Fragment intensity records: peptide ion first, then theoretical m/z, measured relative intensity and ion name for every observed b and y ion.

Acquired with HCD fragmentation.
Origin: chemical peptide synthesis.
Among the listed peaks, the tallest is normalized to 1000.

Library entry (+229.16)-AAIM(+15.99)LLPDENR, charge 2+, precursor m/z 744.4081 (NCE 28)
175.119 <220>(y1) 289.162 <560>(y2)
301.207 <340>(b1) 372.244 <310>(b2)
418.204 <1000>(y3) 485.328 <460>(b3)
630.284 <550>(y5) 632.364 <90>(b4)
743.368 <200>(y6) 858.532 <690>(b6)
1003.488 <120>(y8) 1070.612 <360>(b8)
1116.572 <180>(y9) 1187.609 <200>(y10)
1199.654 <190>(b9) 1313.697 <100>(b10)

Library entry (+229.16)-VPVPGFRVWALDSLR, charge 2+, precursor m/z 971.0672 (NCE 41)
175.119 <660>(y1) 288.203 <70>(y2)
329.239 <1000>(b1) 375.235 <860>(y3)
426.291 <180>(b2) 490.262 <60>(y4)
491.805 <20>(b7++) 525.360 <270>(b3)
558.320 <10>(y9++) 603.346 <40>(y5)
674.383 <70>(y6) 679.434 <20>(b5)
708.891 <90>(y12++) 783.953 <40>(b12++)
806.952 <90>(y14++) 860.462 <100>(y7)
959.531 <80>(y8) 1566.899 <60>(b12)

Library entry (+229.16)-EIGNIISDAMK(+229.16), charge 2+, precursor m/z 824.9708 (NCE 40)
359.213 <1000>(b1) 376.276 <480>(y1)
472.297 <250>(b2) 507.316 <190>(y2)
529.318 <200>(b3) 578.353 <520>(y3)
643.361 <630>(b4) 693.380 <80>(y4)
756.445 <270>(b5) 780.412 <220>(y5)
869.529 <110>(b6) 893.496 <120>(y6)
956.561 <30>(b7) 1006.580 <20>(y7)
1071.588 <130>(b8) 1120.623 <10>(y8)
1142.625 <30>(b9) 1177.645 <40>(y9)
1290.729 <20>(y10)

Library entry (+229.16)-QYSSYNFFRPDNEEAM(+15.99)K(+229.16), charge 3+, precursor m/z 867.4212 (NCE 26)
358.229 <200>(b1) 376.276 <100>(y1)
711.854 <200>(b9++) 817.894 <1000>(b11++)
966.476 <200>(y6) 1040.486 <100>(y15++)
1122.017 <200>(y16++) 1178.556 <100>(y8)

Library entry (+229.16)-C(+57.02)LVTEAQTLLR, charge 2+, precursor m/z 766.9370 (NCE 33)
175.119 <833>(y1) 390.201 <1000>(b1)
503.285 <500>(b2) 602.353 <667>(b3)
701.430 <667>(y6) 703.401 <333>(b4)
832.444 <667>(b5) 903.481 <333>(b6)
931.521 <667>(y8) 1030.589 <500>(y9)
1132.587 <333>(b8) 1143.673 <500>(y10)

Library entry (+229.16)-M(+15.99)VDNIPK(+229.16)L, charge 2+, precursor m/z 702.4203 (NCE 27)
377.206 <250>(b1) 476.274 <110>(b2)
489.360 <40>(y2) 586.413 <1000>(y3)
591.301 <390>(b3) 636.873 <330>(b7++)
699.497 <110>(y4) 705.344 <100>(b4)
813.540 <490>(y5) 818.428 <330>(b5)
928.567 <110>(y6) 1027.635 <120>(y7)

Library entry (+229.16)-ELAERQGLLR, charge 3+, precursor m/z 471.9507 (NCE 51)
175.119 <690>(y1) 288.203 <90>(y2)
359.213 <1000>(b1) 401.287 <30>(y3)
414.742 <80>(b5++) 458.309 <150>(y4)
471.778 <10>(y8++) 472.297 <550>(b2)
478.772 <30>(b6++) 507.283 <40>(b7++)
543.334 <300>(b3) 586.367 <110>(y5)
672.377 <150>(b4)

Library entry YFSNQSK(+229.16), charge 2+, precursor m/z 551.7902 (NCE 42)
311.139 <170>(b2) 376.276 <660>(y1)
398.171 <40>(b3) 463.308 <1000>(y2)
591.366 <290>(y3) 705.409 <170>(y4)
792.441 <400>(y5)

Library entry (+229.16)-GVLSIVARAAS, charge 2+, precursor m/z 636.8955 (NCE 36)
106.050 <30>(y1) 177.087 <80>(y2)
248.124 <30>(y3) 287.192 <380>(b1)
386.260 <590>(b2) 404.225 <70>(y4)
475.262 <110>(y5) 499.344 <550>(b3)
513.337 <1000>(b8++) 548.856 <300>(b9++)
574.331 <140>(y6) 584.374 <780>(b10++)
586.376 <490>(b4) 687.415 <160>(y7)
699.460 <950>(b5) 774.447 <400>(y8)
798.529 <460>(b6) 869.566 <220>(b7)
887.531 <420>(y9) 986.599 <120>(y10)

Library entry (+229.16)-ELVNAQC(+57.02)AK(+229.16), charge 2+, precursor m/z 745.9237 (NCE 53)
359.213 <1000>(b1) 376.276 <100>(y1)
447.313 <50>(y2) 472.297 <330>(b2)
571.365 <100>(b3) 607.344 <30>(y3)
685.408 <80>(b4) 756.445 <20>(b5)

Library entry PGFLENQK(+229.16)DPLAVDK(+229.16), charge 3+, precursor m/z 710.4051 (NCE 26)
155.081 <30>(b2) 302.150 <90>(b3)
376.276 <160>(y1) 415.234 <40>(b4)
436.276 <150>(y6++) 491.303 <120>(y2)
544.277 <60>(b5) 572.322 <100>(b8++)
590.371 <190>(y3) 629.835 <1000>(b9++)
661.408 <240>(y4) 672.419 <100>(y8++)
678.361 <40>(b10++) 734.904 <150>(b11++)
736.448 <70>(y9++) 770.422 <110>(b12++)
774.492 <30>(y5) 786.378 <20>(b7)
793.469 <150>(y10++) 819.956 <60>(b13++)
857.991 <160>(y11++) 871.545 <410>(y6)
877.470 <30>(b14++) 914.533 <80>(y12++)
986.572 <90>(y7) 988.067 <40>(y13++)
1016.578 <40>(y14++) 1258.663 <50>(b9)

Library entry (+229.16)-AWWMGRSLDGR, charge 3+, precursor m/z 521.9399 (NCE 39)
175.119 <90>(y1) 232.140 <1000>(y2)
301.207 <110>(b1) 347.167 <50>(y3)
380.707 <10>(y7++) 446.227 <10>(y8++)
460.251 <20>(y4) 487.287 <190>(b2)
509.268 <70>(b6++) 539.267 <40>(y9++)
547.283 <130>(y5) 552.784 <30>(b7++)
609.326 <30>(b8++) 632.306 <50>(y10++)
666.840 <490>(b9++) 673.366 <150>(b3)
695.350 <50>(b10++) 804.406 <40>(b4)
861.428 <20>(b5)